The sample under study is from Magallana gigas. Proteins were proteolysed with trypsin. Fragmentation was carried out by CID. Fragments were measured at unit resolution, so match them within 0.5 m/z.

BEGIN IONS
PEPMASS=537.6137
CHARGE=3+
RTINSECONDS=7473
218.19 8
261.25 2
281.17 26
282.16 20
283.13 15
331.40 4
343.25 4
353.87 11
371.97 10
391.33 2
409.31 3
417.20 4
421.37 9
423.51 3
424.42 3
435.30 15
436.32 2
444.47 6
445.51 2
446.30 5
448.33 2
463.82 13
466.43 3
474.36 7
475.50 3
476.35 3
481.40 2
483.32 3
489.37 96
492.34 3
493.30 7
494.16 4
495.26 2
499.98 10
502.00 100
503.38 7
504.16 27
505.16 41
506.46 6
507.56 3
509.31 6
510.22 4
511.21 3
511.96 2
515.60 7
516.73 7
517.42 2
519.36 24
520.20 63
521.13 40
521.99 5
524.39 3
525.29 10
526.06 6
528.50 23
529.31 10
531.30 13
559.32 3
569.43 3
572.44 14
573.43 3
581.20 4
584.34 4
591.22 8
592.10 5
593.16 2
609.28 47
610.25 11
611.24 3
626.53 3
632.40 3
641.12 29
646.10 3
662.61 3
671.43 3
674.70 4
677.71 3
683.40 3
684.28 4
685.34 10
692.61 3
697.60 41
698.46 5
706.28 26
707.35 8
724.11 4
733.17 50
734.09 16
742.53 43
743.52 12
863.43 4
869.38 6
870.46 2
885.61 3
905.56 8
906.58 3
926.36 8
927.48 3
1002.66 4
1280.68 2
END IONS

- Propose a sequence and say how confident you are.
  C[Carbamidomethyl]GDLYPYGLQLLAK
Chance of being right: 99%

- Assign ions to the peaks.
  331.40 [y3]; 353.87 [b6^2]; 371.97 [y7^2]; 435.30 [b7^2]; 446.30 [b4]; 463.82 [b8^2]; 502.00 [y9^2]; 520.20 [b9^2]; 572.44 [y5]; 573.43 [y5+i]; 591.22 [b5-H2O]; 609.28 [b5]; 610.25 [b5+i]; 641.12 [b11^2]; 685.34 [y6]; 697.60 [y12^2 or b12^2]; 706.28 [b6]; 707.35 [b6+i]; 733.17 [b13^2]; 742.53 [y7]; 743.52 [y7+i]; 869.38 [b7]; 870.46 [b7+i]; 905.56 [y8]; 906.58 [y8+i]; 926.36 [b8]; 927.48 [b8+i]; 1002.66 [y9]; 1280.68 [b11]

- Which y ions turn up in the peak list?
  y3, y5, y6, y7, y8 and y9.

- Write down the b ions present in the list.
  b4, b5, b6, b7, b8, b9, b11 and b13.

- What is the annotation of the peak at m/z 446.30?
  At m/z 446.30 the ion is b4, which denotes the first 4 residues (CGDL), charge 1+.

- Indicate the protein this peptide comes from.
  V-type proton ATPase subunit (A0A8W8K2T6), residues 245 to 258 (shared; other genes: 2).